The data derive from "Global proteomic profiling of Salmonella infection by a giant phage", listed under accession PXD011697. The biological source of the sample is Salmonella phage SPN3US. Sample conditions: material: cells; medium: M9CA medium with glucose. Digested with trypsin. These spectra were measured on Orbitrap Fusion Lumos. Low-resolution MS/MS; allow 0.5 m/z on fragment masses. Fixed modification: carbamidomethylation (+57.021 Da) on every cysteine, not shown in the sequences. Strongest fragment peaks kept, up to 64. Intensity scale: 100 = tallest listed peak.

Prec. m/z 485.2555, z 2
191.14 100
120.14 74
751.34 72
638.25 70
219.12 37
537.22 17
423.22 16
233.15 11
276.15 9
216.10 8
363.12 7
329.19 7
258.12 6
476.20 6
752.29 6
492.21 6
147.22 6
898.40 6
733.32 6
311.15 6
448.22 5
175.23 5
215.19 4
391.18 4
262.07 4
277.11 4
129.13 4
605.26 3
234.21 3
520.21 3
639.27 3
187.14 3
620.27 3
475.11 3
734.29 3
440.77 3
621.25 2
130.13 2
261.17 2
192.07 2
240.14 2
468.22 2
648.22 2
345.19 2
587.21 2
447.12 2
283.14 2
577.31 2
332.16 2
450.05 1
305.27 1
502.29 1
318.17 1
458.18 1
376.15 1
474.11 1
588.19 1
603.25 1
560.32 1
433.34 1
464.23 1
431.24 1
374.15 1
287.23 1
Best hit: AFITNFEK - near certain
Modified residues: none; Mass error: -0.3 ppm; Bond coverage: 7 of 7; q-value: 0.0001; Order taken from the database: none
Peak assignments:
- 120.14: F immonium
- 129.13: y1-H2O
- 147.22: y1
- 191.14: a2
- 219.12: b2
- 258.12: y2-H2O
- 276.15: y2
- 423.22: y3
- 476.20: parent-H2O++
- 520.21: y4-NH3
- 537.22: y4
- 620.27: y5-H2O
- 638.25: y5
- 639.27: y5 13C
- 733.32: y6-H2O
- 751.34: y6
- 752.29: y6 13C
- 898.40: y7